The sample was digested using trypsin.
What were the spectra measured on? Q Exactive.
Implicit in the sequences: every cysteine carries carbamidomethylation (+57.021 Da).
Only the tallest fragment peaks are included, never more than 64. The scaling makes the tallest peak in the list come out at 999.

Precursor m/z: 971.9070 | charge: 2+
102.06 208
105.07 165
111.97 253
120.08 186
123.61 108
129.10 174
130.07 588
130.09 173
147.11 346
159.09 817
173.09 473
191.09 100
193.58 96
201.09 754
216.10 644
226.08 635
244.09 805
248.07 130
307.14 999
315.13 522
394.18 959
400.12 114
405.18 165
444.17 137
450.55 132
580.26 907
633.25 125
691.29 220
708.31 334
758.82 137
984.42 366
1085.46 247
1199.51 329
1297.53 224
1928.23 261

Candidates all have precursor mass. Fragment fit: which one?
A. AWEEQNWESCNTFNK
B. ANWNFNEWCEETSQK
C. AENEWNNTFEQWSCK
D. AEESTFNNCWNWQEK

It's C: AENEWNNTFEQWSCK. Matches among the b and y ions: 1 for A, 1 for B, 11 for C and 2 for D.

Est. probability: 99%
Marked peaks:
- y(2), 307.14
- y(3), 394.18
- y(4), 580.26
- imm(W), 159.09
- internal-EN, 244.09
- b(2), 201.09
- internal-NT, 216.10
- internal-EN-H2O, 226.08
- b(3), 315.13
- a(2), 173.09
- y(7), 984.42
- y(1), 147.11
- y(5), 708.31
- y(9), 1199.51
- y(8), 1085.46
- y(5)-NH3, 691.29
- imm(E), 102.06
- imm(F), 120.08
- y(1)-H2O, 129.10
- y(1)-NH3, 130.09
- b(4), 444.17
- internal-SC, 248.07